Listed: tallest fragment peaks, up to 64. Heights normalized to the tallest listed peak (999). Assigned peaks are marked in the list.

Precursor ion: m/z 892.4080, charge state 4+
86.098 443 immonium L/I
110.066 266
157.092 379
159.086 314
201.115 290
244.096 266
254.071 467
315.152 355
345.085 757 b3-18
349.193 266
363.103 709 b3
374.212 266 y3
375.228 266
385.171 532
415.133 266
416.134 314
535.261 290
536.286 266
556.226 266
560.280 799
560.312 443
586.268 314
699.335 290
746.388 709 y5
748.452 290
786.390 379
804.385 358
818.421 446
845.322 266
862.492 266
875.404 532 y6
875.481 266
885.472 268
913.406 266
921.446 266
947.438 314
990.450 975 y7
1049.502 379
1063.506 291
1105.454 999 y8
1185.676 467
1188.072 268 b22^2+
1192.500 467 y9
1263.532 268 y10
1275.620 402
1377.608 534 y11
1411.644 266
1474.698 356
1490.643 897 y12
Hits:
* DSC(cam)LPSQGLSFSYGDILHVINASDDEWWQAR | 0.90
Molecular formula: C157H228N42O52S | Theoretical neutral mass: 3565.6208 Da | Share of listed intensity explained: 39% | Bond coverage: 10 of 30 | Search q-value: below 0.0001 | Source protein: Disks large homolog 3 (DLG3, Q92796) | Residues: 517-547 | Observed mass: 3565.603 Da | Order taken from the database: D1-C3, L4-V19, Q29-R31

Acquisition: The biological material was derived from Homo sapiens. Sample conditions: material: induced pluripotent stem cells; strain: 32R1-P32. For digestion, trypsin was used. MS/MS acquired on TripleTOF 5600.